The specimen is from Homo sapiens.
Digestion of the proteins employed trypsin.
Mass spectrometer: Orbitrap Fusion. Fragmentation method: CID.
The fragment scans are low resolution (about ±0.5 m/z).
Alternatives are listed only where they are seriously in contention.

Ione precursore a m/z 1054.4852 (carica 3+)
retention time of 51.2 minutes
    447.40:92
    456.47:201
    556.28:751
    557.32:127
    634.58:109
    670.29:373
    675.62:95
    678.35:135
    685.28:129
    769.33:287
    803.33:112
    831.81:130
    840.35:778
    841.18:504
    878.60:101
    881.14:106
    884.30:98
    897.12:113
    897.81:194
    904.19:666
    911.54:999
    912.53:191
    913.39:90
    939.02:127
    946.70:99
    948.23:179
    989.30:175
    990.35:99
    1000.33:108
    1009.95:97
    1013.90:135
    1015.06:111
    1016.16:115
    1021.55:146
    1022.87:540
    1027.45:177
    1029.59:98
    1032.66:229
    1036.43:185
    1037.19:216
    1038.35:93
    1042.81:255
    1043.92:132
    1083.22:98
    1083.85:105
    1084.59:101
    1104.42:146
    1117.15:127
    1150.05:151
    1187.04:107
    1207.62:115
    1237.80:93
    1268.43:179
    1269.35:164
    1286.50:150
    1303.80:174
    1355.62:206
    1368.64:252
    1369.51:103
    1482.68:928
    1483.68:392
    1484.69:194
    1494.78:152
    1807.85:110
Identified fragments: y4 at 556.28, y5 +N at 670.29, y8 +PGS at 911.54, y8^2+ at 456.47, y12 at 1268.43, y13 +S at 1355.62, y13^2+ at 678.35, y16^2+ +PNL at 840.35, y17^2+ +N at 897.81, y18^2+ +T at 948.23, y19^2+ +Y at 1029.59, b5 at 803.33, b6 +W at 989.30, b7 +D at 1104.42, b9 +YT at 1368.64, b10 +N at 1482.68, b13^2+ +PNL at 904.19, b22^2+ at 1303.80, b4-17 at 685.28, b18-18^2+ at 1117.15, b21-18^2+ at 1237.80, y4 13C at 557.32, y8 13C at 912.53, b6 13C at 990.35, y12 13C at 1269.35, b9 13C at 1369.51, b10 13C at 1483.68
Top hit: (+229.16)-NDQDTWDYTNPNLSGQGDPGSNPNK(+42.01)R
Estimated probability: 0.90
Also possible: n/a
Modifications: a TMT 6/10/11-plex tag on the N-terminus and acetylation on K25
Molecular formula: C129[13C]4H198N39[15N]O50
Matched intensity: 58%
Order not fixed by the main ion series: N1-T5, P11-L13, G15-D18, P19-S21, P23-R26